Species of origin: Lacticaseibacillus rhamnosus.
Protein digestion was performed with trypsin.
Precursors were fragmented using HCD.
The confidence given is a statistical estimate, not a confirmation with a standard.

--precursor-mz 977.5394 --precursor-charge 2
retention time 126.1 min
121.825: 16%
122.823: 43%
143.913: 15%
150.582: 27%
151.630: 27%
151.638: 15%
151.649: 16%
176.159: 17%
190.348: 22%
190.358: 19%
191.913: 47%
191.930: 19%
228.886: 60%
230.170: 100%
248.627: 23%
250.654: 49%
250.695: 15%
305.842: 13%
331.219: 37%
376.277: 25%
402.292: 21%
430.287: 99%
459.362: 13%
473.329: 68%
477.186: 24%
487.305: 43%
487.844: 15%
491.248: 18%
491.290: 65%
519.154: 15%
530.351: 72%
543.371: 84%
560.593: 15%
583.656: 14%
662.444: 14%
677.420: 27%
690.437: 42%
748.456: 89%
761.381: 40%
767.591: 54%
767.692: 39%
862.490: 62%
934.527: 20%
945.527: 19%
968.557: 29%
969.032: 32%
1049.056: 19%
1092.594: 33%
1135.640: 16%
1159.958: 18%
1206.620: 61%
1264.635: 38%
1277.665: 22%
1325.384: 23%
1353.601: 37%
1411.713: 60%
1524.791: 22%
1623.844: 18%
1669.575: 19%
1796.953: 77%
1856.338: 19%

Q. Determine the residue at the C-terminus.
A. Lysine, i.e. K.

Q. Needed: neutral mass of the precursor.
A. Mass (neutral) 1953.064 Da, computed as (m/z − 1.00728) × 2.

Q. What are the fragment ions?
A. y_1+ = 376.28 | y_2+ = 473.33 | y_3+ = 530.35 | y_4+ = 677.42 | y_5+ = 748.46 | y_7+ = 934.53 | y_9+ = 1092.59 | y_11+ = 1264.64 | y_12+ = 1411.71 | y_13+ = 1524.79 | b_1+ = 331.22 | b_2+ = 430.29 | b_3+ = 543.37 | b_4+ = 690.44 | b_6+ = 862.49 | b_10+ = 1206.62 | b_11+ = 1277.67 | a_2+ = 402.29 | a_4+ = 662.44 | prec-NH3++ = 969.03 | whole tag = 230.17

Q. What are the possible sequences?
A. (+229.16)-TVIFGN(+0.98)GTADAFGPK(+229.16), 99%

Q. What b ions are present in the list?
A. b1, b2, b3, b4, b6, b10 and b11.